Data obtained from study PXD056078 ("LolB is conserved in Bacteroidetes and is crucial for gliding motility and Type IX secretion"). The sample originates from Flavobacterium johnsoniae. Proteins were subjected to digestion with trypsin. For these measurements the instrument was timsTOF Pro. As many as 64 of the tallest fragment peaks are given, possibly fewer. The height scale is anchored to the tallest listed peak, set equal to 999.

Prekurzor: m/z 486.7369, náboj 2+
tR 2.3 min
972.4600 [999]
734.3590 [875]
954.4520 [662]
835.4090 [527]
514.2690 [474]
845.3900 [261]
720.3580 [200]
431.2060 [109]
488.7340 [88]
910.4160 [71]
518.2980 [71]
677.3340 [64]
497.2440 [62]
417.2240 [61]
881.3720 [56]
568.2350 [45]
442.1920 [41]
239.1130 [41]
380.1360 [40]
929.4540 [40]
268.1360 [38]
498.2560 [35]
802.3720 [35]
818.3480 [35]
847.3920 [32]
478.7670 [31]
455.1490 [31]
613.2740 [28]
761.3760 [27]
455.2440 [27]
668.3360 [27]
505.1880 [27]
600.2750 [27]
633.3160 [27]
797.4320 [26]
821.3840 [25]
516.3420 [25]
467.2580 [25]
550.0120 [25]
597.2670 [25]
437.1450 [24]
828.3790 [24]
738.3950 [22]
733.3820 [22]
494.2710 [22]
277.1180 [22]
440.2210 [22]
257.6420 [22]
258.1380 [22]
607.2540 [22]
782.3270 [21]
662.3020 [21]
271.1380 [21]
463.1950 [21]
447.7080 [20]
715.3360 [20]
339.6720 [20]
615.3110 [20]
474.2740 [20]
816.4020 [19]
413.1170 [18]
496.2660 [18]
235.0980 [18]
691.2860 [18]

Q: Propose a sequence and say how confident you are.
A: HTGYPGGQR
Est. probability: 0.99

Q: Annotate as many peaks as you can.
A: 239.11 -> b2+, 257.64 -> y5++, 268.14 -> a3+, 417.22 -> y4+, 497.24 -> y5-NH3+, 514.27 -> y5+, 613.27 -> b6+, 677.33 -> y6+, 734.36 -> y7+, 835.41 -> y8+, 972.46 -> parent+

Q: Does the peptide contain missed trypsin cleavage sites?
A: Missed sites: 0.

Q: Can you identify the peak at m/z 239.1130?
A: Assignment for m/z 239.1130: b2+, i.e. the first 2 residues (HT), charge 1+.

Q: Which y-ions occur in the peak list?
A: y4, y5, y6, y7 and y8.

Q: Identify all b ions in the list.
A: b2 and b6.